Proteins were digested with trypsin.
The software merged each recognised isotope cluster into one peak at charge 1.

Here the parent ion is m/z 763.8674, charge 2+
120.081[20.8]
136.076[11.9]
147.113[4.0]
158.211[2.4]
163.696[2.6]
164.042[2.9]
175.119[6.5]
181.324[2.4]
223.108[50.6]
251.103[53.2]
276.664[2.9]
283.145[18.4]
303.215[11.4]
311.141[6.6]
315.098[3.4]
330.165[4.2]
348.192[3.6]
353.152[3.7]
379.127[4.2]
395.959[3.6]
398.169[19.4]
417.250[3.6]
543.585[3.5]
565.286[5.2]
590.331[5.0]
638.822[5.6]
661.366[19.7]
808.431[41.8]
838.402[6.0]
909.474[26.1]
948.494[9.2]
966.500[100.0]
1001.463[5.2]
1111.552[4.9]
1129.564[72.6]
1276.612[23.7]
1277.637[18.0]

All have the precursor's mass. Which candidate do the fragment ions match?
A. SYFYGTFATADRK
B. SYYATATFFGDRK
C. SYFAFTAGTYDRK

Answer: A
Compare the matched b and y ions: 12 for A, 5 for B and 8 for C.

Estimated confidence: 99%
Interpreted peaks: 120.081 (imm F); 136.076 (imm Y); 147.113 (y1); 223.108 (a2); 251.103 (b2); 283.145 (int. YF-CO); 303.215 (y2); 311.141 (int. YF); 398.169 (b3); 565.286 (y10++); 590.331 (y5); 638.822 (y11++); 661.366 (y6); 808.431 (y7); 909.474 (y8); 948.494 (y9-H2O); 966.500 (y9); 1111.552 (y10-H2O); 1129.564 (y10)